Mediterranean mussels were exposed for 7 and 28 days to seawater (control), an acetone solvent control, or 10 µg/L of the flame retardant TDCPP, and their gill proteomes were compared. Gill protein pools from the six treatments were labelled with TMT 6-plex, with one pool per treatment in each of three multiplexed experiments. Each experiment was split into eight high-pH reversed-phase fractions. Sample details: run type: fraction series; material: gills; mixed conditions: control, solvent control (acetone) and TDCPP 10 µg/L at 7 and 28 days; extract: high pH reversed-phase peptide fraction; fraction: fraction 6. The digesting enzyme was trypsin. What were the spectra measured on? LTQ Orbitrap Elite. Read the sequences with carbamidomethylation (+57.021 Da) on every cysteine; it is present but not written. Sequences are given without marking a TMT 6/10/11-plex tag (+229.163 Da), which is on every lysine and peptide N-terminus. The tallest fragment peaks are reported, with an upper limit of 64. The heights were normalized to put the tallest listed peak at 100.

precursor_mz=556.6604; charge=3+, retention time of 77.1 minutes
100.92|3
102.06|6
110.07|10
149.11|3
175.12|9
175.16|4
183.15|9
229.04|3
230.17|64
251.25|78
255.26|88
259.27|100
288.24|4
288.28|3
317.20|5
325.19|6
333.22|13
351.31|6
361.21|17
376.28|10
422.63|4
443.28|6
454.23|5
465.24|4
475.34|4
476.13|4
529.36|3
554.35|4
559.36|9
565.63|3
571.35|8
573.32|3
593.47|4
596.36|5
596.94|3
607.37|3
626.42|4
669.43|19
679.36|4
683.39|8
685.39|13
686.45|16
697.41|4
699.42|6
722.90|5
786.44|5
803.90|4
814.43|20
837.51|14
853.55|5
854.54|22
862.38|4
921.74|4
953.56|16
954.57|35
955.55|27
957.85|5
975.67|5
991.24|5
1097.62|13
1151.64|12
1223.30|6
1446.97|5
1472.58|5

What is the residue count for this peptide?
The peptide is 11 residues long.

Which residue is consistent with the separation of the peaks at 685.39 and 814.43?
Delta = 129.04; match: glutamate (E) (residue mass 129.04).

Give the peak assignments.
y1+ +R (175.12), y4+ +PGK (686.45), y6+ +PA (854.54), y8+ +NE (1097.62), b1+ +M (361.21), b3+ +PI (571.35), b4+ +N (685.39), b5+ +E (814.43), y4-NH3+ (669.43), y6-NH3+ (837.51), a1+ (333.22), a5+ (786.44), int(PIN) (325.19), int(PINE) (454.23), E immonium (102.06), whole tag (230.17)

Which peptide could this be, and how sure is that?
MPINEPAPGKR - 0.99

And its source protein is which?
4-hydroxyphenylpyruvate dioxygenase (MGAL_10B086676, A0A8B6BF89), residues 154 to 164.

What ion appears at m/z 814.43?
m/z 814.43 is assigned as b5+, that is, the first 5 residues (MPINE), charge 1+.

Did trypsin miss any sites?
Yes, 1: after K10.

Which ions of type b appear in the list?
b1, b3, b4 and b5.